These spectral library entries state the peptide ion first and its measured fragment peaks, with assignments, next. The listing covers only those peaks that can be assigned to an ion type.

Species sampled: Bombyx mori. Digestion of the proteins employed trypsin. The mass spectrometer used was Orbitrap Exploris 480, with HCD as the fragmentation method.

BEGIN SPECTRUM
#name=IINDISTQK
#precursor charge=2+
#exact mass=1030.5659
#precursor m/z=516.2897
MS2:
picco 129.1025: 35 (y1-H2O)
picco 130.0867: 14 (y1-NH3)
picco 147.1132: 37 (y1)
picco 199.1810: 100 (a2)
picco 227.1761: 20 (b2)
picco 257.1618: 6 (y2-H2O)
picco 258.1449: 11 (y2-NH3)
picco 275.1718: 9 (y2)
picco 343.1615: 19 (IND internal)
picco 376.2207: 13 (y3)
picco 445.2435: 4 (y4-H2O)
picco 446.2296: 2 (y4-NH3)
picco 456.2477: 5 (b4)
picco 463.2526: 28 (y4)
picco 576.3368: 17 (y5)
picco 691.3641: 15 (y6)
picco 787.3986: 4 (y7-H2O)
picco 788.3815: 11 (y7-NH3)
picco 805.4077: 73 (y7)
picco 901.4685: 4 (y8-NH3)
picco 918.4926: 20 (y8)
END SPECTRUM
Estimated confidence: high, 99%